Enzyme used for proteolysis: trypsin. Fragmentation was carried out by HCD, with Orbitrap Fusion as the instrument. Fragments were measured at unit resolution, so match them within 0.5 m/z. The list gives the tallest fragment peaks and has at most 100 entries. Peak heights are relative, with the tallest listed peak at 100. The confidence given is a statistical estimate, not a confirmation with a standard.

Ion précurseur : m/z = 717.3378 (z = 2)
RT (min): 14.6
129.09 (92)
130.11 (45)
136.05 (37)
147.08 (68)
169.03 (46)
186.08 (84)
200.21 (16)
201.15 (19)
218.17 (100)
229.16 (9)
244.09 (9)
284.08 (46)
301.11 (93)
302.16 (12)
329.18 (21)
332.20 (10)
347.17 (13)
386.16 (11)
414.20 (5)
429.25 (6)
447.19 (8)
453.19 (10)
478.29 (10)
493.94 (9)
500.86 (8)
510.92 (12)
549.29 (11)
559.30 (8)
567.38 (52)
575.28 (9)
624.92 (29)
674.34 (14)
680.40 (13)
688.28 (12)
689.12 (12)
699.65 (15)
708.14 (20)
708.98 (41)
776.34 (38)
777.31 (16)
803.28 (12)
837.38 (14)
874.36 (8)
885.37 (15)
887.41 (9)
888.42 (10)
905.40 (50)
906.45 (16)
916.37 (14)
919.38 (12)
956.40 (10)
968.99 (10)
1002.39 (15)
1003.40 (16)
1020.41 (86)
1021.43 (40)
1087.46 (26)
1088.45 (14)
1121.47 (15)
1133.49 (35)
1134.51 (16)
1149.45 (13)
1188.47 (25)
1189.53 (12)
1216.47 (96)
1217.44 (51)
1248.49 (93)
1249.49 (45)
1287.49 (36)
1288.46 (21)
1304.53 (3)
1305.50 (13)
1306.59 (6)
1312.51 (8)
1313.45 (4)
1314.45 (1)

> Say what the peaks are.
129.09 is y1-H2O, 147.08 is y1, 169.03 is b2-NH3, 186.08 is b2, 201.15 is y2-NH3, 218.17 is y2, 284.08 is b3-NH3, 301.11 is b3, 329.18 is y3-H2O, 347.17 is y3, 386.16 is a4, 414.20 is b4, 453.19 is y8++, 478.29 is y4, 510.92 is y9++, 549.29 is y5, 567.38 is y10++, 624.92 is y11++, 688.28 is y6-NH3, 708.14 is precursor-H2O++, 776.34 is y7, 777.31 is y7 iso1, 885.37 is b8, 887.41 is y8-H2O, 888.42 is y8-NH3, 905.40 is y8, 906.45 is y8 iso1, 956.40 is b9, 1002.39 is y9-H2O, 1003.40 is y9-NH3, 1020.41 is y9, 1021.43 is y9 iso1, 1087.46 is b10, 1088.45 is b10 iso1, 1133.49 is y10, 1134.51 is y10 iso1, 1188.47 is a11, 1216.47 is b11, 1217.44 is b11 iso1, 1248.49 is y11, 1249.49 is y11 iso1, 1287.49 is b12, 1288.46 is b12 iso1

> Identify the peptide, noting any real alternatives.
  GQDLDEARAMEAK (prob. 0.99)